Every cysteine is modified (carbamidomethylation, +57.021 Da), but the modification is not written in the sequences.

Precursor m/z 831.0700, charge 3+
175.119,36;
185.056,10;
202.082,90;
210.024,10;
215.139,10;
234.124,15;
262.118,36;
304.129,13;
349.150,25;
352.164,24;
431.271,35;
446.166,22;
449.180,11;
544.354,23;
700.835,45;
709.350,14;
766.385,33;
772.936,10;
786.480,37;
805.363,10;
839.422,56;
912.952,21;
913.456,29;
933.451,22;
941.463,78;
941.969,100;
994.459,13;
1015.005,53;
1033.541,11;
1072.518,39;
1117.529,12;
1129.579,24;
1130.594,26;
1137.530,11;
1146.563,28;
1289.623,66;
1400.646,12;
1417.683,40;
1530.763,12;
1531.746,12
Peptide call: SNFNFGFFLQCNNDELLQKR
Assignment confidence: confident
Chemical formula: C111H163N31O33S | Calculated mass: 2490.1750 Da | Cleavages seen: 14 of 19 | Source protein: Ubiquitin carboxyl-terminal hydrolase 7 (math-33, Q7JKC3) | Species: Caenorhabditis elegans | Measured neutral mass: 2490.188 Da | Order not fixed by the main ion series: S1-N2, N12-D14, E15-L16, Q18-K19
Labelled peaks:
y1 175.119
b2-NH3 185.056
b2 202.082
int NF-CO 234.124
int NF 262.118
b3 349.150
int FGF 352.164
y3 431.271
b4-NH3 446.166
y4 544.354
y11-NH3(2+) 700.835
y11(2+) 709.350
y6 786.480
y13(2+) 839.422
y14(2+) 912.952
y14(2+)+i 913.456
y15(2+) 941.463
y15(2+)+i 941.969
y16(2+) 1015.005
y9 1129.579
y10 1289.623
y11-NH3 1400.646
y11 1417.683
y12 1530.763

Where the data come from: Material from Caenorhabditis elegans was analysed. The digestion used trypsin. The mass spectrometer used for acquisition was Q Exactive.